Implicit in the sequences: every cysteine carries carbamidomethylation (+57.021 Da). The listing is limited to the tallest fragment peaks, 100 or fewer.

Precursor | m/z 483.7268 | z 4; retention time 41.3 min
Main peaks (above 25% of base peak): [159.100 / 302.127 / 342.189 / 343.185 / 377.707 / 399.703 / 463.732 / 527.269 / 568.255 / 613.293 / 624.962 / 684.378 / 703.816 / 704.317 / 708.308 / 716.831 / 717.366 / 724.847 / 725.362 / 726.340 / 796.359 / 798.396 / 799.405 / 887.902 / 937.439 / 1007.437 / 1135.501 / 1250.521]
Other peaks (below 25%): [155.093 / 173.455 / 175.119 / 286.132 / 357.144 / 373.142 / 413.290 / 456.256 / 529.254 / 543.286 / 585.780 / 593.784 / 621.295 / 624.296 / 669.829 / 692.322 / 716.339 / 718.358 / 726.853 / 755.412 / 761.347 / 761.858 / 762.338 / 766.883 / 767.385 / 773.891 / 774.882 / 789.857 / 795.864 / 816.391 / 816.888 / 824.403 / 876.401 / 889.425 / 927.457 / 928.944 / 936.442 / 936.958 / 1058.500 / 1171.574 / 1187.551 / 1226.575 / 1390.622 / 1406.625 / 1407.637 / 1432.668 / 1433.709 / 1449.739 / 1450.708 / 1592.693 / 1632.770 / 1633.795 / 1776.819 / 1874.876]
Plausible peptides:
* HM[+15.9949]DPPPAPMQDRSPSPR 99%
Modifications: oxidation on M2 | Molecular formula: C80H126N26O26S2 | Theoretical neutral mass: 1930.8778 Da | Bond coverage: 10 of 16 | Source protein: Microtubule-associated protein 1B (Map1b, P14873) | Residues: 2193-2209 | Species: Mus musculus | Stretches of unproven order: D3-P6, A7-P8, S13-P14, S15-P16
Peak assignments: 155.093 (c1), 159.100 (z1), 175.119 (y1), 302.127 (c2), 342.189 (z6^2), 343.185 (z3), 399.703 (z7^2), 456.256 (y4), 463.732 (z8^2), 527.269 (z5), 529.254 (z9^2), 543.286 (y5), 568.255 (c10^2), 613.293 (z11^2), 684.378 (z6+H), 703.816 (c12^2), 704.317 (c12^2 M+1), 708.308 (c6), 795.864 (c14^2), 796.359 (c14^2 M+1), 798.396 (z7), 799.405 (z7+H), 816.391 (z15^2), 816.888 (z15^2 M+1), 876.401 (c8), 887.902 (c16^2), 927.457 (z8+H), 1007.437 (c9), 1058.500 (z9+H), 1135.501 (c10), 1250.521 (c11), 1406.625 (c12), 1632.770 (z15+H)

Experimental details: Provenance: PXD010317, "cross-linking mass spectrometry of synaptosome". Origin (species): Mus musculus. Digest: trypsin. Instrument: LTQ Orbitrap Elite; fragmentation: ETD.